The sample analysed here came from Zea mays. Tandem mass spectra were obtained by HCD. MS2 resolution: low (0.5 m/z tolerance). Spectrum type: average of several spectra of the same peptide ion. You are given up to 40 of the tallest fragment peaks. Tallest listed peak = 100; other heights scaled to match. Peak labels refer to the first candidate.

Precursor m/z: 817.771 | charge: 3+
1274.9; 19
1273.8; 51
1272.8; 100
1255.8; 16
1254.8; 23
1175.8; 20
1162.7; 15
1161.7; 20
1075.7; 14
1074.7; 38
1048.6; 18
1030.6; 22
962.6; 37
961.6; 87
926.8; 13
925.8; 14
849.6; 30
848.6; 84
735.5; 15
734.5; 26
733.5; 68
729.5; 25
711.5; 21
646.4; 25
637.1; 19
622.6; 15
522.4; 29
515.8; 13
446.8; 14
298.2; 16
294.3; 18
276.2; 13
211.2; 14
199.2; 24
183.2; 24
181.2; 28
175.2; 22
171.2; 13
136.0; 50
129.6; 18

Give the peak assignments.
* 136.0 = imm. Y
* 175.2 = y(1)
* 183.2 = a(2)
* 199.2 = b(4)^2
* 211.2 = b(2)
* 276.2 = y(2)
* 298.2 = b(3)
* 446.8 = b(9)^2
* 637.1 = y(12)^2
* 646.4 = y(6)
* 711.5 = b(8)-18
* 729.5 = b(8)
* 733.5 = y(7)
* 734.5 = y(7) M+1
* 848.6 = y(8)
* 849.6 = y(8) M+1
* 961.6 = y(9)
* 962.6 = y(9) M+1
* 1048.6 = b(11)-18
* 1074.7 = y(10)
* 1075.7 = y(10) M+1
* 1161.7 = b(12)-18
* 1162.7 = b(12)-18 M+1
* 1175.8 = y(11)
* 1254.8 = y(12)-18
* 1255.8 = y(12)-18 M+1
* 1272.8 = y(12)
* 1273.8 = y(12) M+1

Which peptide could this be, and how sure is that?
PLSVSSSAYSSLPTIIDSGTVITR (99%)

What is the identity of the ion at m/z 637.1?
m/z 637.1: y(12)^2, the last 12 residues (PTIIDSGTVITR), charge 2+.

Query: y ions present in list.
y1, y2, y6, y7, y8, y9, y10, y11 and y12.

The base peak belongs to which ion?
m/z 1272.8 is assigned as y(12), that is, the last 12 residues (PTIIDSGTVITR), charge 1+.

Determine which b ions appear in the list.
b2, b3, b4, b8 and b9.